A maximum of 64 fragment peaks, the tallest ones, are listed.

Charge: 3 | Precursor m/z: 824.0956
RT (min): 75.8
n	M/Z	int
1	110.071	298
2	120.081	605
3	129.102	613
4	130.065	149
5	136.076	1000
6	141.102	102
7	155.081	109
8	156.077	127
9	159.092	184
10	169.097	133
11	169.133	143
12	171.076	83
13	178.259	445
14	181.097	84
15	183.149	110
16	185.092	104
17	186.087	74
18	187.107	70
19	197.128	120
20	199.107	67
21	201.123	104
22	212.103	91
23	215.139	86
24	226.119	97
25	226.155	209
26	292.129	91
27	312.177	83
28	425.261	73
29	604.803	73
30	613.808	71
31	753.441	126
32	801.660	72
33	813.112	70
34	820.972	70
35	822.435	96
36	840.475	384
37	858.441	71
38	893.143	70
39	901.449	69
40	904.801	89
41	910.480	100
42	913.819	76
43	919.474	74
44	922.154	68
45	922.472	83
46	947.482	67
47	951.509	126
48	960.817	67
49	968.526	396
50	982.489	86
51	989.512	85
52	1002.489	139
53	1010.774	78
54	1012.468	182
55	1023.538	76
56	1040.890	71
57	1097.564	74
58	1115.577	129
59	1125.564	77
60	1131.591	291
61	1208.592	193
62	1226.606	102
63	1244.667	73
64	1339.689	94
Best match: (pyro)-QLPKFQDGDLTLYQSNTILRH 0.99
Mods: cyclisation to pyroglutamate on the N-terminus
Matched intensity: 53%
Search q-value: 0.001
Neutral mass: 2469.265 Da
Order taken from the database: Q1-D9, N16-I18
Fragment assignments:
  110.071 immonium H
  120.081 immonium F
  136.076 immonium Y
  156.077 y1
  197.128 a2
  215.139 internal-LT
  226.155 internal-PK
  292.129 internal-YQ
  312.177 y2
  425.261 y3
  604.803 b11-H2O++
  613.808 b11++
  753.441 y6
  840.475 y7
  951.509 y8-NH3
  968.526 y8
  1002.489 y17-NH3++
  1012.468 b9
  1097.564 a10
  1125.564 b10
  1131.591 y9
  1208.592 b11-H2O
  1226.606 b11
  1244.667 y10
  1339.689 b12

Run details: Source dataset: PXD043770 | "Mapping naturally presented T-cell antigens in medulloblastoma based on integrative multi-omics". Material from Homo sapiens was analysed. Experimental condition: material: brain tumor tissue; clinical group: medulloblastoma; extract: HLA class II immunoprecipitation (Tü39 and L243). Sample preparation did not include digestion with a protease. Spectra were recorded on Orbitrap Fusion Lumos using HCD fragmentation.